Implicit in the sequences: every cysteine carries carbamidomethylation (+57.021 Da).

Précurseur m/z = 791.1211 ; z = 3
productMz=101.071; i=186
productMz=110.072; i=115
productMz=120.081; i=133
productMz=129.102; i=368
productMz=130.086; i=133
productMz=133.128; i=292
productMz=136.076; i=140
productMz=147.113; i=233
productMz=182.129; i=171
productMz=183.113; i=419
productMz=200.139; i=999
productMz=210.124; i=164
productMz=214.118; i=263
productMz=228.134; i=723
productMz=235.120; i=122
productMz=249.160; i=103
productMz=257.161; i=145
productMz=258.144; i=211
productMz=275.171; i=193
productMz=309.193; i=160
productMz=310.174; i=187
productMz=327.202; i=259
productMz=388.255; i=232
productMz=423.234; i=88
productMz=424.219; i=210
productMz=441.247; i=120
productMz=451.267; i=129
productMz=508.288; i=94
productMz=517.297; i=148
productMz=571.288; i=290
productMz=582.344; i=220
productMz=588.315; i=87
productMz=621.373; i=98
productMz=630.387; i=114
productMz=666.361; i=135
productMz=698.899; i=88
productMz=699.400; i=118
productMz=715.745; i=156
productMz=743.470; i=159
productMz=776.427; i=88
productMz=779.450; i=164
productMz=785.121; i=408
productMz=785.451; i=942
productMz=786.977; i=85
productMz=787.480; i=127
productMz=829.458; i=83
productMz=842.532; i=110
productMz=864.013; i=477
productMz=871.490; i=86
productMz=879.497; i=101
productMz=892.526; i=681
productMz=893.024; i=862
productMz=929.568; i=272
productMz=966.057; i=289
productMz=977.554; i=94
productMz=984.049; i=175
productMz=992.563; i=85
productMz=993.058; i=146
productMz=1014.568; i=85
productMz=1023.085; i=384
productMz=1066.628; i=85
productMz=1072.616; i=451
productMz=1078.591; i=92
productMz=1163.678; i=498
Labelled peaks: 147.113 = y1 +K, 275.171 = y2 +Q, 388.255 = y3 +I, 517.297 = y4 +E, 630.387 = y5 +L, 743.470 = y6 +L, 842.532 = y7 +V, 929.568 = y8 +S, 1066.628 = y9 +H, 1163.678 = y10 +P, 582.344 = y10^2+, 786.977 = y14^2+, 864.013 = y16^2+ +PG, 892.526 = y17^2+ +G, 966.057 = y18^2+ +F, 1023.085 = y19^2+ +N, 1072.616 = y20^2+ +V, 228.134 = b2 +QV, 327.202 = b3 +V, 441.247 = b4 +N, 588.315 = b5 +F, 871.490 = b17^2+, 992.563 = b19^2+ +LE, 129.102 = y1-H2O, 130.086 = y1-NH3, 257.161 = y2-H2O, 258.144 = y2-NH3, 1014.568 = y19-NH3^2+, 210.124 = b2-H2O, 309.193 = b3-H2O, 310.174 = b3-NH3, 423.234 = b4-H2O, 424.219 = b4-NH3, 571.288 = b5-NH3, 984.049 = b19-NH3^2+, 101.071 = a1, 200.139 = a2, 785.121 = p-H2O^3+, 785.451 = p-NH3^3+, 214.118 = int. VN, 235.120 = int. PH, 451.267 = int. PGPAK, 110.072 = immonium H, 120.081 = immonium F, 787.480 = y14^2+ iso1, 893.024 = y17^2+ iso1, 993.058 = b19^2+ iso1
Proposed peptides: {"QVVNFGPGPAKLPHSVLLEIQK": 0.99}
Formula: C110H179N29O29; Calculated mass: 2370.3424 Da; Error: -0.4 ppm; Bond coverage: 16 of 21; Source protein: Phosphoserine aminotransferase (PSAT1, Q9Y617); Order not shown by the fragments: Q1-V2, P7-G8, P9-L12

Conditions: Sample from Homo sapiens. The sample: extract: whole proteome; method: triplex SILAC (light/medium/heavy), basic reversed-phase fractionation, Q Exactive; silac mix: light DMSO, medium lenalidomide 1 uM, heavy lenalidomide 10 uM; fraction: 01. Cleavage enzyme: trypsin. Fragmentation was carried out by HCD.